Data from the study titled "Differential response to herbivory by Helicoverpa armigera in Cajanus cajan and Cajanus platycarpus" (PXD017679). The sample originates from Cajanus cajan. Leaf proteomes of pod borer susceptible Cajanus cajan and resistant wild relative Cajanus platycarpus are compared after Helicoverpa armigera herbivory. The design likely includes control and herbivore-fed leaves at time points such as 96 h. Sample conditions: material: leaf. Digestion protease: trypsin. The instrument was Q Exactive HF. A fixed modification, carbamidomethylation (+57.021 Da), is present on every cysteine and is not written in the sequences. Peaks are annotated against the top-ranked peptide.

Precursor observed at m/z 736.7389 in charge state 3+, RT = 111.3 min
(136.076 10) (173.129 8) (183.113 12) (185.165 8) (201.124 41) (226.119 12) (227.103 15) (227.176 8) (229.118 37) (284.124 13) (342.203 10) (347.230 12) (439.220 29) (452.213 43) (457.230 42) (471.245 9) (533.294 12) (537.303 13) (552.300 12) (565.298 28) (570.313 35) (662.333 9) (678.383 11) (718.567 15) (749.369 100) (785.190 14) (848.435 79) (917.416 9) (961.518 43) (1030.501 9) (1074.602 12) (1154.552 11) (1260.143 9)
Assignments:
m/z 347.230: y3 +SIK
m/z 533.294: y5 +GE
m/z 662.333: y6 +E
m/z 749.369: y7 +S
m/z 848.435: y8 +V
m/z 961.518: y9 +L
m/z 1074.602: y10 +L
m/z 229.118: b2 +EV
m/z 342.203: b3 +I
m/z 457.230: b4 +D
m/z 570.313: b5 +I
m/z 439.220: b4-H2O
m/z 552.300: b5-H2O
m/z 201.124: a2
m/z 226.119: PAG internal
m/z 227.103: PE internal
m/z 227.176: II internal
m/z 284.124: GPE internal
m/z 452.213: PAGPE internal
m/z 565.298: PAGPEL internal
Call: EVIDIIPAGPELLVSEGESIK
Certainty: near certain, 99%
Lower-ranked matches: none close
PTMs: none
Chemical formula: C99H166N22O34
Share of listed intensity explained: 81%
Cleavages seen: 11 of 20
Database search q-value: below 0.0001
Taxon: Cajanus cajan
Order not shown by the fragments: E1-V2, I6-E11, G17-E18, S19-K21